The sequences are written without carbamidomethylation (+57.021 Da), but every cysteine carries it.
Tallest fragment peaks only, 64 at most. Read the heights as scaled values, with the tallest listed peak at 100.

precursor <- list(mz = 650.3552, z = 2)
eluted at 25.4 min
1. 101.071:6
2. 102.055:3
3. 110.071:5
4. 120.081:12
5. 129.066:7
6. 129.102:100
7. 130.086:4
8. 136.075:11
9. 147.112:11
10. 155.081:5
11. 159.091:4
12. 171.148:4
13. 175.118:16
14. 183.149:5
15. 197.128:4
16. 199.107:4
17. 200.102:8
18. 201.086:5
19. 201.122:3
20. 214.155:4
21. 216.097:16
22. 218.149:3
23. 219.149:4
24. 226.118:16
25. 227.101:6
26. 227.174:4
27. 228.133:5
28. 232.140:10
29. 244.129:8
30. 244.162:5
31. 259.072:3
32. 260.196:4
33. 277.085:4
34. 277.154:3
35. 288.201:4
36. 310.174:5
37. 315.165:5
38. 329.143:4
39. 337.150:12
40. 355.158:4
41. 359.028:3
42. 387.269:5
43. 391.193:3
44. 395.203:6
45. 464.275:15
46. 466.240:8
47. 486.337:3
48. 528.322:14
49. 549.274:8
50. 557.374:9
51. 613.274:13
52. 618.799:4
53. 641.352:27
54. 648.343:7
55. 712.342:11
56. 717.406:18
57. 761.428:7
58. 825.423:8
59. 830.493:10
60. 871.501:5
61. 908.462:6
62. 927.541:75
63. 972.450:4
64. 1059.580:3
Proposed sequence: EDKPLCAVVIR
Est. probability: 0.99
PTMs: only the fixed ones
Precursor mass error: -4.5 ppm
Matched intensity: 33%
Bonds covered: 9 of 10
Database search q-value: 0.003
Precursor neutral mass: 1298.696 Da
Order not fixed by the main ion series: E1-D2
Fragment ions:
| m/z | ion |
|---|---|
| 102.055 | a1 |
| 175.118 | y1 |
| 288.201 | y2 |
| 355.158 | b3-H2O |
| 387.269 | y3 |
| 464.275 | y8(2+) |
| 486.337 | y4 |
| 528.322 | y9(2+) |
| 557.374 | y5 |
| 641.352 | precursor-H2O(2+) |
| 717.406 | y6 |
| 830.493 | y7 |
| 927.541 | y8 |
Probable co-eluting peptide: AGAEM[Oxidation]LVM[Oxidation]AYGR, charge 2, m/z 650.81; its peaks: b2 129.066, b3 200.102, y2 232.140, b4 329.143, y3 395.203, y4 466.240, y5 613.274, y6 712.342, y7 825.423

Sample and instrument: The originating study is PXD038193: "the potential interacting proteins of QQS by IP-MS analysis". Organism(s): Arabidopsis thaliana. The sample: material: anthers; time: flower stage 12-15; genotype: QQS overexpression (35S:QQS-Flag); extract: anti-FLAG immunoprecipitation. The peptides come from proteins digested with trypsin. Spectra were recorded on LTQ using HCD fragmentation.